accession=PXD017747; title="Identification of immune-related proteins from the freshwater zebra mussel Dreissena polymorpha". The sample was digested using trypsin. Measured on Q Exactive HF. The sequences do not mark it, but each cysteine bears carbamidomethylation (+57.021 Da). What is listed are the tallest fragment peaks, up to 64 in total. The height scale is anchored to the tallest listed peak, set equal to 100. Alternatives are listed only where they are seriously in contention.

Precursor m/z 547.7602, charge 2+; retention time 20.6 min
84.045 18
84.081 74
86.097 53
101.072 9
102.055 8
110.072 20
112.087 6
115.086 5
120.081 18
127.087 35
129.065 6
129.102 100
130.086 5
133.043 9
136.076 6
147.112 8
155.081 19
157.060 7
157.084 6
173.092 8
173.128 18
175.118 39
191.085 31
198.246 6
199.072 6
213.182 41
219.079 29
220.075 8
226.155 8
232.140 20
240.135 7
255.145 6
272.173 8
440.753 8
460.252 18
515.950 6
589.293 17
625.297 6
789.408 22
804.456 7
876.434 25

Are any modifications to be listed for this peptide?
Yes. Modification(s): oxidation on M1.

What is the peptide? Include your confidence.
  M(ox)ASSLETSPR: firm

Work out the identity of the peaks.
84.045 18 imm E-H2O
84.081 74 ?
86.097 53 imm L/I
101.072 9 ?
102.055 8 imm E
110.072 20 ?
112.087 6 imm R-NH3
115.086 5 ?
120.081 18 ?
127.087 35 ?
129.065 6 ?
129.102 100 ?
130.086 5 ?
133.043 9 ?
136.076 6 ?
147.112 8 ?
155.081 19 b2-CH4SO
157.060 7 ?
157.084 6 ?
173.092 8 ?
173.128 18 ?
175.118 39 y1
191.085 31 a2
198.246 6 ?
199.072 6 ?
213.182 41 ?
219.079 29 b2
220.075 8 ?
226.155 8 ?
232.140 20 ?
240.135 7 ?
255.145 6 y2-NH3
272.173 8 y2
440.753 8 ?
460.252 18 y4
515.950 6 ?
589.293 17 y5
625.297 6 ?
789.408 22 y7
804.456 7 ?
876.434 25 y8